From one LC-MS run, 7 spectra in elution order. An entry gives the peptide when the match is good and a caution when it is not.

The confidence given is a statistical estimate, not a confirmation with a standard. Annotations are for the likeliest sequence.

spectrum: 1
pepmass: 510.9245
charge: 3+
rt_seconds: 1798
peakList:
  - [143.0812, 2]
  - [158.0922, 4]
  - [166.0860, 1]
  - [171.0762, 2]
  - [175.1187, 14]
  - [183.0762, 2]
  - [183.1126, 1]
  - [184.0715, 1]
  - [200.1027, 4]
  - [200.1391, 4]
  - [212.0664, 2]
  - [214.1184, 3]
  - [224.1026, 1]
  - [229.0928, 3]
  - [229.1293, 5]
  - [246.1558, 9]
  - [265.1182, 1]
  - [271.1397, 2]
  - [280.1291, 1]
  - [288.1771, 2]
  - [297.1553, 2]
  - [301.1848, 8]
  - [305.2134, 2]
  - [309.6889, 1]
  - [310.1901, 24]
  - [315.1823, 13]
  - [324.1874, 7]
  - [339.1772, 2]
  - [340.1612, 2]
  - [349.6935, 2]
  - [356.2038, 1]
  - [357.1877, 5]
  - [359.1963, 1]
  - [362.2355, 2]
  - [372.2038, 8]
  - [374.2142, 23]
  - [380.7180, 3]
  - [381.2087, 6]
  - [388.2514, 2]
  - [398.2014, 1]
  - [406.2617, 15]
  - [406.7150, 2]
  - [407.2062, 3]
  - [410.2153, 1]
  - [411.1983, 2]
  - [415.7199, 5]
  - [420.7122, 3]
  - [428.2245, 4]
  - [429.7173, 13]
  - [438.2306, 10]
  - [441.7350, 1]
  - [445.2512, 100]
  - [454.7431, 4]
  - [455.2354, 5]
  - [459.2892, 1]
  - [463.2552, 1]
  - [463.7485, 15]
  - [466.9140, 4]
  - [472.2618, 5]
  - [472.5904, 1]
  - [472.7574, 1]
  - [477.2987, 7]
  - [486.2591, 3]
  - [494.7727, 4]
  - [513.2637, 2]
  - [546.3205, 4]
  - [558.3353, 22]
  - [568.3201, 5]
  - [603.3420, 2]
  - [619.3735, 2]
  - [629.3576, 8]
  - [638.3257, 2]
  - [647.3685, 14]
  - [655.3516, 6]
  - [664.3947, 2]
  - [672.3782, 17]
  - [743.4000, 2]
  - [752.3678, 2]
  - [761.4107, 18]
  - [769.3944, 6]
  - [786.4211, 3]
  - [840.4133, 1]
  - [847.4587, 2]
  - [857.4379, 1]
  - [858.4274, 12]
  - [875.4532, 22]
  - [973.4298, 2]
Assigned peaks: 175.1187: y1 | 246.1558: y2 | 374.2142: y3 | 445.2512: y4 | 558.3353: y5 | 672.3782: y6 | 786.4211: y7 | 406.2617: b1 | 477.2987: b2 | 973.4298: b6 | 158.0922: y1-NH3 | 229.1293: y2-NH3 | 356.2038: y3-H2O | 357.1877: y3-NH3 | 428.2245: y4-NH3 | 655.3516: y6-NH3 | 769.3944: y7-NH3 | 459.2892: b2-H2O | 546.3205: b3-H3PO4 | 647.3685: b4-H3PO4 | 761.4107: b5-H3PO4 | 875.4532: b6-H3PO4 | 200.1027: AQ internal | 229.0928: NN internal | 271.1397: AQA internal | 305.2134: whole tag
Rank 1: [TMTpro]-TAS[Phospho]TNNIAQAR (good, 90%); else [TMTpro]-TAST[Phospho]NNIAQAR (speculative, 10%)
PTMs: a TMTpro tag on the N-terminus and phosphorylation on S3
Mass error: -0.5 ppm
Cleavages seen: 9 of 10

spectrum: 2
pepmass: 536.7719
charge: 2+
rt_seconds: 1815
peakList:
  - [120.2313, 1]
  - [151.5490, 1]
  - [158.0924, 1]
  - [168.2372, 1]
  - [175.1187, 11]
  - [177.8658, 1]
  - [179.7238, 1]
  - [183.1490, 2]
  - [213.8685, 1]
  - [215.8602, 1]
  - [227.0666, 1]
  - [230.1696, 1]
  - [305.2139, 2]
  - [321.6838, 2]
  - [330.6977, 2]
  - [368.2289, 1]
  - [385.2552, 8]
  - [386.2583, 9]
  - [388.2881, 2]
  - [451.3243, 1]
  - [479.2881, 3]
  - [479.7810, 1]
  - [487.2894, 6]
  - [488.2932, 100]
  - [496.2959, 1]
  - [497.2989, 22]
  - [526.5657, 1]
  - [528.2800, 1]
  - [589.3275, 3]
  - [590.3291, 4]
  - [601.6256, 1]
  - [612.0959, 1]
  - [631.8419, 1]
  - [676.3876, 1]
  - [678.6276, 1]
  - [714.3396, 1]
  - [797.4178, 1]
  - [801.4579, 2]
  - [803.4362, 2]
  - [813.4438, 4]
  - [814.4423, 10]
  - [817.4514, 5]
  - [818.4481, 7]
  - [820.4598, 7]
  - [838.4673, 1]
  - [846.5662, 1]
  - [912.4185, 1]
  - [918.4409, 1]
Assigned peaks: no ion series assigned
Rank 1: not identified

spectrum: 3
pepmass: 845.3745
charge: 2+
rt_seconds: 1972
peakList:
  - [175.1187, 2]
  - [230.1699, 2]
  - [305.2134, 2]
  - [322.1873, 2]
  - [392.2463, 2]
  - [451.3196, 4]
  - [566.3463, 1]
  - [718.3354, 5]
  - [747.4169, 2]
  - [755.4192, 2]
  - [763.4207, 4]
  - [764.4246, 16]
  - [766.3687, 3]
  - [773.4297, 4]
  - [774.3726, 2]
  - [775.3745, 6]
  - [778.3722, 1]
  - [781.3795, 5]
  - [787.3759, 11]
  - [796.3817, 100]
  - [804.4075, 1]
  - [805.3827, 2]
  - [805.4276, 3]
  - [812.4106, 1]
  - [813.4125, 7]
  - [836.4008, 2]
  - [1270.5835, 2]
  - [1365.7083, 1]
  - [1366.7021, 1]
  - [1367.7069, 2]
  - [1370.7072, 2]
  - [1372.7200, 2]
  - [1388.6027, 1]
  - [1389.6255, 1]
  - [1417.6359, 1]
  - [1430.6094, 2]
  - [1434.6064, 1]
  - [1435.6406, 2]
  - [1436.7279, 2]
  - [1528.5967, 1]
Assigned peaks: no ion series assigned
Rank 1: unidentified

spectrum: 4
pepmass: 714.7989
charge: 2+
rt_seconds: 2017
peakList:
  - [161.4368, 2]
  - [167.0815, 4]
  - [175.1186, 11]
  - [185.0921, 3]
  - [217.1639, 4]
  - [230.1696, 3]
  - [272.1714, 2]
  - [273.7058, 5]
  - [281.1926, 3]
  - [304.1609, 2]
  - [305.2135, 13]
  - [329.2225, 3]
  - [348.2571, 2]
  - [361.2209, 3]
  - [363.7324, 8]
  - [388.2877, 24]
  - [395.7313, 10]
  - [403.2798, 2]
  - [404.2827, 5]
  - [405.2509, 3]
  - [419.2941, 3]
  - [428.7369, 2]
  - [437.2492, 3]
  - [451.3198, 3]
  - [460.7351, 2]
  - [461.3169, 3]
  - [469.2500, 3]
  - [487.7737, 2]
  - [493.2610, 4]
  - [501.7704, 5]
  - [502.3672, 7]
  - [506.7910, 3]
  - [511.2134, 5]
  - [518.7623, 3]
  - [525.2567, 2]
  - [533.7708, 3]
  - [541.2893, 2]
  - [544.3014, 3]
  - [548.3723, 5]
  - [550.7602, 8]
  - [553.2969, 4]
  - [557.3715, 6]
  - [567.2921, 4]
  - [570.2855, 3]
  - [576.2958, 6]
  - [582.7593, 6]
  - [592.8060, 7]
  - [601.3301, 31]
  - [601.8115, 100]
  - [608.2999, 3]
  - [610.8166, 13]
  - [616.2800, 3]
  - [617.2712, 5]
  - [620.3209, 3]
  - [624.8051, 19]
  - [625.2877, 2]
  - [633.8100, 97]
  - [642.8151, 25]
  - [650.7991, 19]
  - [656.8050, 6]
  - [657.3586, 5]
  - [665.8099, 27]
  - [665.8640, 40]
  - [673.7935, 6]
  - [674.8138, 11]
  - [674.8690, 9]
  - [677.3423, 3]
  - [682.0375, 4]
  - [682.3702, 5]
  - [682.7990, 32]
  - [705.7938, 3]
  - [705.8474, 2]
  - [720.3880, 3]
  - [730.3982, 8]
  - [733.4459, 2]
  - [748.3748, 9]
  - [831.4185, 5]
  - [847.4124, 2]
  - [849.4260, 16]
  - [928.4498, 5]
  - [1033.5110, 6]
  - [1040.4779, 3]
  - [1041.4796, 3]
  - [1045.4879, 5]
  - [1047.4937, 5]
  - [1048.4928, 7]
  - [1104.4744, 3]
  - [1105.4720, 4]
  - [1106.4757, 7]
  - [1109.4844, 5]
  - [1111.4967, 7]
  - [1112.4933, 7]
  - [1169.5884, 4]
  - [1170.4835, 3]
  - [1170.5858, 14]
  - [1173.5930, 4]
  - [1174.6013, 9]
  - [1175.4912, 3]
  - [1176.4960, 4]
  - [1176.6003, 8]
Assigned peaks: no ion series assigned
Rank 1: unassigned

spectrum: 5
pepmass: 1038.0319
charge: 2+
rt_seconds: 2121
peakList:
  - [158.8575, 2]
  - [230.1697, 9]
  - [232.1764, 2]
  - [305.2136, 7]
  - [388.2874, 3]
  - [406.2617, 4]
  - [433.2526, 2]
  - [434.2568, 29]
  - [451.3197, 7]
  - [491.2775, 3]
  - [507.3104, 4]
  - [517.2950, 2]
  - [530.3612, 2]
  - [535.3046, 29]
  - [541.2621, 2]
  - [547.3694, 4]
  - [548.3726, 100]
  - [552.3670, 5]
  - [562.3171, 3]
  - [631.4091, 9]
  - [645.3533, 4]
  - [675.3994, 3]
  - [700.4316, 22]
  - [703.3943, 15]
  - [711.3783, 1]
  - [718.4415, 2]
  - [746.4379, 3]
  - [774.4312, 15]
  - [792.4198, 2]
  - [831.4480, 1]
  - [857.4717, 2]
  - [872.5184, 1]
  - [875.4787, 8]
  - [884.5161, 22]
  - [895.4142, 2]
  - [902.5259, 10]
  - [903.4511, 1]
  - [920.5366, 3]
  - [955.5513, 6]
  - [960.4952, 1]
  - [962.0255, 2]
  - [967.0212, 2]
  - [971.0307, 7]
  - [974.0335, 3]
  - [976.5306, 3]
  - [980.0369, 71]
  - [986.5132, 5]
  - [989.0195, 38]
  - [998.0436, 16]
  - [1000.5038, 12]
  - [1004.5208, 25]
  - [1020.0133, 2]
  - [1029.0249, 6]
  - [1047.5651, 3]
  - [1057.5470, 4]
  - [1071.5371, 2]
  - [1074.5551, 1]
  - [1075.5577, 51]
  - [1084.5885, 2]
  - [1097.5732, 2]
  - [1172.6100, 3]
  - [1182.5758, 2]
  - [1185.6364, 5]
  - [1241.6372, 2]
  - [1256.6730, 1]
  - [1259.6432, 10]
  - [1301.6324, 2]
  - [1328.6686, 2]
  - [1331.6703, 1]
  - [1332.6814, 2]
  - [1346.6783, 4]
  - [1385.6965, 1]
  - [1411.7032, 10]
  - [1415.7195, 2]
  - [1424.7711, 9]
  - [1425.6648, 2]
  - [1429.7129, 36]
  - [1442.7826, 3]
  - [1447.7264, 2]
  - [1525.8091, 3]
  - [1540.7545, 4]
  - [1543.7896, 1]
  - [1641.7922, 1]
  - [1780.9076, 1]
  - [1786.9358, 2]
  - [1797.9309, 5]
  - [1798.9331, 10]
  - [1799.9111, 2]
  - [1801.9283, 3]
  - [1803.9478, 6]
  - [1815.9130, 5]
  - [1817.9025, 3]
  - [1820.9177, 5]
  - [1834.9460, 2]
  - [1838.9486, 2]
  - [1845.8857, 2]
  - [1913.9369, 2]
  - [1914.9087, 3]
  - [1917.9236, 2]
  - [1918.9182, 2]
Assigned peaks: 451.3197: y1 | 548.3726: y2 | 903.4511: y5 | 1000.5038: y6 | 1071.5371: y7 | 1301.6324: y9 | 1540.7545: y12 | 1641.7922: y13 | 434.2568: b1 | 535.3046: b2 | 703.3943: b4 | 774.4312: b5 | 875.4787: b6 | 1004.5208: b7 | 1075.5577: b8 | 1172.6100: b9 | 1259.6432: b10 | 1346.6783: b11 | 530.3612: y2-H2O | 631.4091: y3-H3PO4 | 711.3783: y3-H2O | 718.4415: y4-H3PO4 | 902.5259: y6-H3PO4 | 1182.5758: y8-H2O | 1442.7826: y12-H3PO4 | 517.2950: b2-H2O | 857.4717: b6-H2O | 986.5132: b7-H2O | 1057.5470: b8-H2O | 1241.6372: b10-H2O | 1328.6686: b11-H2O | 1429.7129: b12-H3PO4 | 406.2617: a1 | 507.3104: a2 | 675.3994: a4 | 746.4379: a5 | 976.5306: a7 | 1047.5651: a8 | 1029.0249: prec-H2O²⁺ | 541.2621: PAATEA internal | 305.2136: whole tag
Rank 1: [TMTpro]-ETPAATEAPSST[Phospho]PK[TMTpro] (firm, 99%)
PTMs: a TMTpro tag on the N-terminus, phosphorylation on T12 and a TMTpro tag on K14
Mass error: +0.6 ppm
Cleavages seen: 12 of 13

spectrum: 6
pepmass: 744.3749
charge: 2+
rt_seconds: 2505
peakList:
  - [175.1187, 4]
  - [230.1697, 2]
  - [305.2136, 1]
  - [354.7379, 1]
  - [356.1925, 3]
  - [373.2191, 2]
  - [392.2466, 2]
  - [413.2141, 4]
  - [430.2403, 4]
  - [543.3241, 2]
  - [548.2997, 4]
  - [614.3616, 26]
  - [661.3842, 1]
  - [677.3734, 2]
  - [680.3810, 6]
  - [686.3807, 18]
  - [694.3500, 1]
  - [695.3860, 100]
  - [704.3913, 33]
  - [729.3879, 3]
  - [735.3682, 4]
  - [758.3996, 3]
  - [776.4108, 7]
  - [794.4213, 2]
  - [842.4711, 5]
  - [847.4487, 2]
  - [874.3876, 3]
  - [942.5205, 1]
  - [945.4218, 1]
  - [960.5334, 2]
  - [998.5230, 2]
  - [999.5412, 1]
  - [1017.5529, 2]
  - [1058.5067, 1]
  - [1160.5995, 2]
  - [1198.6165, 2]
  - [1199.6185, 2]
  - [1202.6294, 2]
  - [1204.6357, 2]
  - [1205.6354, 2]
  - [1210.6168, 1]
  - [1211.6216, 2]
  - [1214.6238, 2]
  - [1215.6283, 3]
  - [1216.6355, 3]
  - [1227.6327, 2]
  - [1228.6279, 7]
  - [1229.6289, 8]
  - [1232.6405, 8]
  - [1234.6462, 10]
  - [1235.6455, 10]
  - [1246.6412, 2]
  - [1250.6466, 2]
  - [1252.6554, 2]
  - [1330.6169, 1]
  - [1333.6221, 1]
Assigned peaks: 175.1187: y1 | 373.2191: y3 | 430.2403: y4 | 543.3241: y5 | 614.3616: y6 | 729.3879: y7 | 842.4711: y8 | 392.2466: b1 | 874.3876: b5 | 945.4218: b6 | 1058.5067: b7 | 356.1925: y3-NH3 | 413.2141: y4-NH3 | 998.5230: y10-H3PO4 | 548.2997: b3-H3PO4 | 661.3842: b4-H3PO4 | 776.4108: b5-H3PO4 | 847.4487: b6-H3PO4 | 960.5334: b7-H3PO4 | 1017.5529: b8-H3PO4 | 695.3860: prec-H3PO4²⁺ | 735.3682: prec-H2O²⁺ | 305.2136: whole tag
Rank 1: [TMTpro]-SSS[Phospho]LDALGPTR (tentative, 60%); else [TMTpro]-SS[Phospho]SLDALGPTR (tentative, 40%)

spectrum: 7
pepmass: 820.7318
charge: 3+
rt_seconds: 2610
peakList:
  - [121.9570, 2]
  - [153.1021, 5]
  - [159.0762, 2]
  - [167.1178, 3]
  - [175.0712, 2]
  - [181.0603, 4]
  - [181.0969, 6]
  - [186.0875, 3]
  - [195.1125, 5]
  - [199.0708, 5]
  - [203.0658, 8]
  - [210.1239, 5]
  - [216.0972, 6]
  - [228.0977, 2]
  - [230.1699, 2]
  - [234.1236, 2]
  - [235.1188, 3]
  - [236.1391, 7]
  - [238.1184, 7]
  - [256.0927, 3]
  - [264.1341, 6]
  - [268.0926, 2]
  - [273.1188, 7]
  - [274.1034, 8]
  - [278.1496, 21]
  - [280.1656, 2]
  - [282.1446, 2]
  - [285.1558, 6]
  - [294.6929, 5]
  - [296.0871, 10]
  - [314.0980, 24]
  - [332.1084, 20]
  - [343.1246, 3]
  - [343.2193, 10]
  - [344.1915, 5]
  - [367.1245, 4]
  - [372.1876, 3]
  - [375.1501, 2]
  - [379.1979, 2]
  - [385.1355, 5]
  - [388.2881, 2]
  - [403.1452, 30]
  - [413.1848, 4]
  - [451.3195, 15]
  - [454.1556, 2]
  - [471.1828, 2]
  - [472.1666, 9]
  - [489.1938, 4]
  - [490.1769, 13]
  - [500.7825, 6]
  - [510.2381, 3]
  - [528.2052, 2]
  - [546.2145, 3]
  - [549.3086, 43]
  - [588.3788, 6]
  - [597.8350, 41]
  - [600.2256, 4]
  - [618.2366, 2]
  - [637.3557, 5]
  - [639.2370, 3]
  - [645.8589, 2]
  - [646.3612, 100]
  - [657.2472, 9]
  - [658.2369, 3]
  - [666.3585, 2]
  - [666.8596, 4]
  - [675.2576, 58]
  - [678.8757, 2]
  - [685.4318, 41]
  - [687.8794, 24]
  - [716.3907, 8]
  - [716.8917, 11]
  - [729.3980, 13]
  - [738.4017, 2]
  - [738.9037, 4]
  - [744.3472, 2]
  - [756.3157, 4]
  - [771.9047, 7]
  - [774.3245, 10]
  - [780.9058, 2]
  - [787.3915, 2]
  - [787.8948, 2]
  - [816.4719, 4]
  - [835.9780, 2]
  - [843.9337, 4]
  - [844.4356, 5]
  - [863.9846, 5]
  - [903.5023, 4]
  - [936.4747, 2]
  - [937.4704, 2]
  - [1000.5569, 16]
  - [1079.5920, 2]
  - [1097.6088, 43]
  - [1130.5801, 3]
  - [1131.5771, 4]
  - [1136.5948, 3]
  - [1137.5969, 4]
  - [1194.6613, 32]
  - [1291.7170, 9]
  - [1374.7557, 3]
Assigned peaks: 451.3195: y1 | 588.3788: y2 | 294.6929: y2²⁺ | 685.4318: y3 | 343.2193: y3²⁺ | 816.4719: y4 | 903.5023: y5 | 1000.5569: y6 | 500.7825: y6²⁺ | 1097.6088: y7 | 549.3086: y7²⁺ | 1194.6613: y8 | 597.8350: y8²⁺ | 1291.7170: y9 | 646.3612: y9²⁺ | 787.3915: y11²⁺ | 843.9337: y12²⁺ | 332.1084: b3 | 403.1452: b4 | 490.1769: b5 | 618.2366: b6 | 675.2576: b7 | 774.3245: b8 | 1079.5920: y7-H2O | 637.3557: y9-H2O²⁺ | 1374.7557: y10-H3PO4 | 687.8794: y10-H3PO4²⁺ | 738.4017: y11-H3PO4²⁺ | 199.0708: b2-H2O | 314.0980: b3-H2O | 385.1355: b4-H2O | 472.1666: b5-H2O | 600.2256: b6-H2O | 657.2472: b7-H2O | 658.2369: b7-NH3 | 756.3157: b8-H2O | 375.1501: a4 | 159.0762: AS internal | 167.1178: PP-CO internal | 175.0712: SD-CO internal | 186.0875: QG internal | 195.1125: PP internal | 203.0658: SD internal | 216.0972: SQ internal | 235.1188: PH internal | 256.0927: SDA-H2O internal | 264.1341: PPS-H2O internal | 273.1188: SQG internal | 274.1034: SDA internal | 282.1446: PPS internal | 285.1558: QGV internal | 372.1876: SQGV internal | 379.1979: PPPS internal | 413.1848: PPSM internal | 510.2381: PPPSM internal | 738.9037: y11-H3PO4²⁺ iso1 | 787.8948: y11²⁺ iso1 | 844.4356: y12²⁺ iso1
Rank 1: [Acetyl]-SSDASQGVITT[Phospho]PPPPSMPHK[TMTpro] (firm, 98%)
PTMs: acetylation on the N-terminus, phosphorylation on T11 and a TMTpro tag on K20
Mass error: +0.3 ppm
Cleavages seen: 16 of 19

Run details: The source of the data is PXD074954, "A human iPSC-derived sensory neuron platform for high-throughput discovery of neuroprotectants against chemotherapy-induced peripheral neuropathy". The sample comes from Homo sapiens. SDS lysis, reduction/alkylation, methanol/chloroform precipitation, Lys-C/trypsin digestion, Fe-NTA phosphopeptide enrichment, TMTpro 18plex labelling, high-pH reversed-phase fractionation into 24 fractions, LC-MS/MS on Orbitrap Ascend. Recorded for this sample: run type: fraction series; extract: Fe-NTA phosphopeptide enrichment; fraction: 21. Proteins were cut into peptides with trypsin. The measurements used Orbitrap Ascend as the mass spectrometer and HCD for fragmentation.